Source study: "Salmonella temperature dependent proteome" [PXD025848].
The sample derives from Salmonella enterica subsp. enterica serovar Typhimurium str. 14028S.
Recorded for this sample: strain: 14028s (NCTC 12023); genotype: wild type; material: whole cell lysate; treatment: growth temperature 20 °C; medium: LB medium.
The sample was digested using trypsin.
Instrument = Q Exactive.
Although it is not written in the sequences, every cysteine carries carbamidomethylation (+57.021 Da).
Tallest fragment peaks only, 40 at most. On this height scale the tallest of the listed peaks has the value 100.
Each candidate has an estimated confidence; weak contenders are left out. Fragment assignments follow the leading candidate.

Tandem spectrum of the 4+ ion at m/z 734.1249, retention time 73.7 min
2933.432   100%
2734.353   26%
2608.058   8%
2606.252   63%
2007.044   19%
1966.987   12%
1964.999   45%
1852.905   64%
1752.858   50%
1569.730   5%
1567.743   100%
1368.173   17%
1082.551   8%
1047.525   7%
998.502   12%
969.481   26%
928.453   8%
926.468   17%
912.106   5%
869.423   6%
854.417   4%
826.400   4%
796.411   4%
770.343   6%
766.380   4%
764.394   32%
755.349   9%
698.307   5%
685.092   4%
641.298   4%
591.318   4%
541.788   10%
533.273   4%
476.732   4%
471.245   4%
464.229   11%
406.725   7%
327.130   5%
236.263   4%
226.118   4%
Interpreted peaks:
m/z 1567.743: y13
m/z 2606.252: y22
m/z 1752.858: y15
m/z 1964.999: y17
m/z 764.394: y6
m/z 969.481: b8
m/z 2734.353: y23
m/z 2007.044: b18
m/z 926.468: y16^2+
m/z 998.502: y8
m/z 464.229: y7^2+
m/z 541.788: b9^2+
m/z 1082.551: b9
m/z 1047.525: y18^2+
m/z 869.423: y22^3+
m/z 327.130: int(PDN)
m/z 533.273: b9-17^2+
m/z 591.318: b10^2+
m/z 226.118: int(PQ)
m/z 476.732: b8-17^2+
Best hit: AKKPDNWEIVGKPQSQEAYGCMLRK
Estimated probability: 0.90
PTMs: only the fixed ones; Theoretical neutral mass: 2932.4688 Da; Precursor mass error: +0.6 ppm; Cleavages seen: 10 of 24; Observed mass: 2932.470 Da; Residues the ladder does not order: A1-K2, P4-W7, G11-K12, P13-E17, G20-K25